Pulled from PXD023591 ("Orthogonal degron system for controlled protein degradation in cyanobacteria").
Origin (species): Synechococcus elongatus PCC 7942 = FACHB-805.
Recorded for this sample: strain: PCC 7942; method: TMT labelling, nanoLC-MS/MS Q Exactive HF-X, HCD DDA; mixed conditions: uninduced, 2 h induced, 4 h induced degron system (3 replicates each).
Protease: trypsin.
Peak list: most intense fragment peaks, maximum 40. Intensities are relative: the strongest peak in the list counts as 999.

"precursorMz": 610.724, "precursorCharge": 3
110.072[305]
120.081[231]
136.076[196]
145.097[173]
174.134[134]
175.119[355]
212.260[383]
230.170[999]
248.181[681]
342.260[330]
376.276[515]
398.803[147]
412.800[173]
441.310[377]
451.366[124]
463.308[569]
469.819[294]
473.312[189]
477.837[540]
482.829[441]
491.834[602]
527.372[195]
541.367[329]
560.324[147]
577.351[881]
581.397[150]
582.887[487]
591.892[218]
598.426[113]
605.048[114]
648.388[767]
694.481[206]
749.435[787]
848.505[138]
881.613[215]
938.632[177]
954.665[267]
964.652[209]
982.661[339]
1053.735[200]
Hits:
  [TMT6plex]-RLVILGTVTANSK[TMT6plex] (confidence 0.99)
Mods: a TMT 6/10/11-plex tag on the N-terminus and a TMT 6/10/11-plex tag on K13
Monoisotopic mass: 1829.1504 Da
Explained intensity: 65%
Cleavages seen: 9 of 12
Neutral mass: 1829.150 Da
Order not fixed by the main ion series: R1-V3
What each peak is: {"230.170": "tag ion", "376.276": "y1", "412.800": "b5^2+", "441.310": "b6^2+", "463.308": "y2", "482.829": "b7-H2O^2+", "491.834": "b7^2+", "541.367": "b8^2+", "577.351": "y3", "581.397": "b3-NH3", "582.887": "b9-H2O^2+", "591.892": "b9^2+", "598.426": "b3", "605.048": "precursor-NH3^3+", "648.388": "y4", "694.481": "b4-NH3", "749.435": "y5", "848.505": "y6", "881.613": "b6", "954.665": "a7", "964.652": "b7-H2O", "982.661": "b7"}